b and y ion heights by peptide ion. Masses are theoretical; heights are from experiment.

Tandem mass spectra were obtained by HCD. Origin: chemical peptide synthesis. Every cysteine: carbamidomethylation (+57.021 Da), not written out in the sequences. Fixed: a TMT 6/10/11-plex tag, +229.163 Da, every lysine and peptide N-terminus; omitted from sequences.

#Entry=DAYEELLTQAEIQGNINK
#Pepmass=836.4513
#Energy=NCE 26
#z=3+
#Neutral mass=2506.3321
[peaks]
	376.276: 1400 <y1>
	451.766: 900 <y6²⁺>
	490.319: 4799 <y2>
	508.309: 900 <y7²⁺>
	603.403: 1700 <y3>
	708.340: 500 <b4>
	717.446: 1600 <y4>
	774.467: 6298 <y5>
	835.986: 9999 <y13²⁺>
	837.383: 1700 <b5>
	902.526: 4299 <y6>
	950.467: 3000 <b6>
	1015.610: 1400 <y7>
	1063.551: 3401 <b7>
	1144.652: 900 <y8>
	1164.599: 1600 <b8>
	1215.689: 800 <y9>
	1292.657: 600 <b9>
	1363.694: 700 <b10>
	1492.737: 500 <b11>

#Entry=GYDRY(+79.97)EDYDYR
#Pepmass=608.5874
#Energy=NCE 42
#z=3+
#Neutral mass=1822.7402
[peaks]
	175.119: 2900 <y1>
	287.192: 500 <b1>
	338.182: 9999 <y2>
	361.195: 400 <b4²⁺>
	450.255: 500 <b2>
	453.209: 300 <y3>
	547.231: 500 <b6²⁺>
	565.282: 1500 <b3>
	604.745: 2199 <b7²⁺>
	616.273: 700 <y4>
	630.240: 200 <y8²⁺>
	686.276: 300 <b8²⁺>
	731.299: 400 <y5>
	743.790: 1200 <b9²⁺>
	860.342: 200 <y6>
	1103.372: 100 <y7>

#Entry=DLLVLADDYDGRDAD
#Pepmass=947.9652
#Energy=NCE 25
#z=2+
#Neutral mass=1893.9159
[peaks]
	345.197: 4299 <b1>
	458.281: 3000 <b2>
	533.231: 9999 <y5>
	571.365: 5000 <b3>
	648.258: 1100 <y6>
	670.434: 5297 <b4>
	783.518: 3200 <b5>
	788.414: 1100 <b12²⁺>
	811.322: 6498 <y7>
	845.928: 3999 <b13²⁺>
	854.555: 1800 <b6>
	881.446: 3899 <b14²⁺>
	926.349: 5297 <y8>
	969.582: 4699 <b7>
	1041.376: 1000 <y9>
	1084.609: 5000 <b8>
	1112.413: 1999 <y10>
	1225.497: 2600 <y11>
	1324.565: 1600 <y12>
	1362.699: 3601 <b10>
	1437.649: 500 <y13>

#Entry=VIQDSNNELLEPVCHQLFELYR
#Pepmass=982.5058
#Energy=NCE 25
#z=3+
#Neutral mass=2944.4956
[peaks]
	175.119: 800 <y1>
	329.239: 700 <b1>
	338.182: 300 <y2>
	442.323: 500 <b2>
	451.266: 600 <y3>
	553.293: 700 <y8²⁺>
	570.381: 600 <b3>
	580.309: 500 <y4>
	633.308: 1100 <y9²⁺>
	685.408: 1000 <b4>
	727.377: 500 <y5>
	731.369: 9999 <y11²⁺>
	795.890: 1500 <y12²⁺>
	840.461: 900 <y6>
	852.432: 900 <y13²⁺>
	886.483: 800 <b6>
	908.974: 1200 <y14²⁺>
	968.520: 1500 <y7>
	989.499: 400 <b15²⁺>
	1000.526: 600 <b7>
	1030.517: 300 <y16²⁺>
	1053.528: 900 <b16²⁺>
	1105.579: 1100 <y8>
	1110.070: 500 <b17²⁺>
	1129.569: 2500 <b8>
	1131.055: 500 <y18²⁺>
	1183.604: 500 <b18²⁺>
	1242.653: 1700 <b9>
	1248.125: 1000 <b19²⁺>
	1265.609: 1000 <y9>
	1304.668: 500 <b20²⁺>
	1309.139: 500 <y21²⁺>
	1355.737: 1899 <b10>
	1461.731: 5400 <y11>
	1484.779: 2900 <b11>
	1590.773: 1300 <y12>
	1703.857: 500 <y13>

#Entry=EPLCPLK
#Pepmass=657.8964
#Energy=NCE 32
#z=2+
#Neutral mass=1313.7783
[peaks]
	359.213: 9999 <b1>
	373.725: 700 <y4²⁺>
	376.276: 2500 <y1>
	456.266: 600 <b2>
	478.794: 1100 <y6²⁺>
	489.360: 400 <y2>
	569.350: 1100 <b3>
	586.413: 5600 <y3>
	729.380: 2099 <b4>
	746.443: 2199 <y4>
	859.527: 400 <y5>
	939.517: 600 <b6>
	956.580: 8197 <y6>

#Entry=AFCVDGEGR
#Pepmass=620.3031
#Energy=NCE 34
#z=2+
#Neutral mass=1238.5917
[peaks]
	175.119: 1400 <y1>
	232.140: 4699 <y2>
	301.207: 1899 <b1>
	418.204: 9999 <y4>
	448.276: 1100 <b2>
	533.231: 500 <y5>
	608.306: 1800 <b3>
	632.300: 300 <y6>
	707.375: 1000 <b4>
	792.331: 600 <y7>
	822.402: 6098 <b5>
	879.423: 800 <b6>
	939.399: 1300 <y8>
	1008.466: 1899 <b7>
	1065.487: 700 <b8>

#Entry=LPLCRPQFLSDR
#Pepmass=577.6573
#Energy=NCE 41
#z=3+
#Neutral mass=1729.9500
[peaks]
	175.119: 9999 <y1>
	290.146: 400 <y2>
	343.254: 6601 <b1>
	377.178: 700 <y3>
	431.725: 300 <y7²⁺>
	435.265: 900 <b5²⁺>
	440.307: 600 <b2>
	490.262: 900 <y4>
	509.775: 300 <y8²⁺>
	547.821: 1100 <b7²⁺>
	553.391: 2500 <b3>
	589.790: 300 <y9²⁺>
	621.355: 1200 <b8²⁺>
	637.330: 1400 <y5>
	646.332: 400 <y10²⁺>
	677.897: 400 <b9²⁺>
	694.859: 4099 <y11²⁺>
	713.422: 600 <b4>
	721.413: 300 <b10²⁺>
	765.389: 800 <y6>
	778.926: 1800 <b11²⁺>
	862.442: 5297 <y7>